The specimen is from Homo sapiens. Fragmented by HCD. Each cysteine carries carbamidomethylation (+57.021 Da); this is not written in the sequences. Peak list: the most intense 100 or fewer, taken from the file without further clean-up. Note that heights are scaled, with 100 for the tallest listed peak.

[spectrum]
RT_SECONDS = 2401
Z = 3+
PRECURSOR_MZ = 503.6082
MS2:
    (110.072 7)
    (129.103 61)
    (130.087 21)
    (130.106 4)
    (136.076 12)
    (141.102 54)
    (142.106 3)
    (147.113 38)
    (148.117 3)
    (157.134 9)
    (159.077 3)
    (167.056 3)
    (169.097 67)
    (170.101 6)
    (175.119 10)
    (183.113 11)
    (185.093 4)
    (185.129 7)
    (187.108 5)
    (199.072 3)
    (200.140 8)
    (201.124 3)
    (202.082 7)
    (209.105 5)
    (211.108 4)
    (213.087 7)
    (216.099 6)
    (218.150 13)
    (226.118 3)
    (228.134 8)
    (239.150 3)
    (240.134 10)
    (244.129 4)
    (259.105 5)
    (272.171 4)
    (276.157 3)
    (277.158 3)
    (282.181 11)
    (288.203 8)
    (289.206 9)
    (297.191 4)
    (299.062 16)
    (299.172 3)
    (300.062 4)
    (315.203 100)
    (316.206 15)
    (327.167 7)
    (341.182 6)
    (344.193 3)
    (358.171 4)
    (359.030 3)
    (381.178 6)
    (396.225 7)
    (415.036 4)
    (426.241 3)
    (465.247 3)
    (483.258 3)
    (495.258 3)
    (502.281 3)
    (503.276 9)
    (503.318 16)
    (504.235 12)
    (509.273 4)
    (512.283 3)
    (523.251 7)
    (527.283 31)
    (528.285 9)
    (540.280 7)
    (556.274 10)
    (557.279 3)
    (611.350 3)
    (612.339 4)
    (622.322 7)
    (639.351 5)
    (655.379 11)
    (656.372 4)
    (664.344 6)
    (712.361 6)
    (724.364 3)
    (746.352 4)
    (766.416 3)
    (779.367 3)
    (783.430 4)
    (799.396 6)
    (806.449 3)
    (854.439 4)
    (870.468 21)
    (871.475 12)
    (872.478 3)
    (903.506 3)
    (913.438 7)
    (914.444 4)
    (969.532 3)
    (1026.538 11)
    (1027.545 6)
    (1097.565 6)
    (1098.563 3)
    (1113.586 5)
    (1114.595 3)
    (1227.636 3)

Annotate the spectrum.
129.103  y(1)-H2O
130.087  y(1)-NH3
130.106  y(1)-H2O isotope
141.102  a(2)
142.106  a(2) isotope
147.113  y(1)
148.117  y(1) isotope
157.134  int(AL-CO)
169.097  b(2)
170.101  b(2) isotope
185.093  int(PD-CO)
185.129  int(AL)
187.108  int(VS)
200.140  y(2)-H2O
201.124  y(2)-NH3
202.082  int(NS)
213.087  int(PD)
216.099  int(SQ)
218.150  y(2)
226.118  int(SGV-H2O)
228.134  int(LN)
244.129  int(SGV)
259.105  int(NSG)
282.181  b(3)
297.191  y(3)-H2O
299.172  int(ALN)
315.203  y(3)
316.206  y(3) isotope
341.182  int(KPD)
344.193  int(SQK)
358.171  int(NSGV)
381.178  int(PDPA)
396.225  b(4)
465.247  b(5)-H2O
483.258  b(5)
509.273  y(5)-H2O
512.283  a(6)
523.251  b(6)-NH3
527.283  y(5)
528.285  y(5) isotope
540.280  b(6)
611.350  a(7)
622.322  b(7)-NH3
639.351  b(7)
655.379  y(6)
766.416  y(7)-NH3
783.430  y(7)
854.439  b(9)
870.468  y(8)
871.475  y(8) isotope
872.478  y(8) 2nd isotope
969.532  y(9)
1113.586  y(11)
1114.595  y(11) isotope
1227.636  y(12)

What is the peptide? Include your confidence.
PALNSGVSQKPDPAK (confident)

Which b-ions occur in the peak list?
b2, b3, b4, b5, b6, b7 and b9.

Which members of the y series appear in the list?
y1, y2, y3, y5, y6, y7, y8, y9, y11 and y12.

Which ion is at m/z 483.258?
It is b(5) at m/z 483.258: the first 5 residues (PALNS), charge 1+.

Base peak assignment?
mz=315.203; ion=y(3); description=the last 3 residues (PAK), charge 1+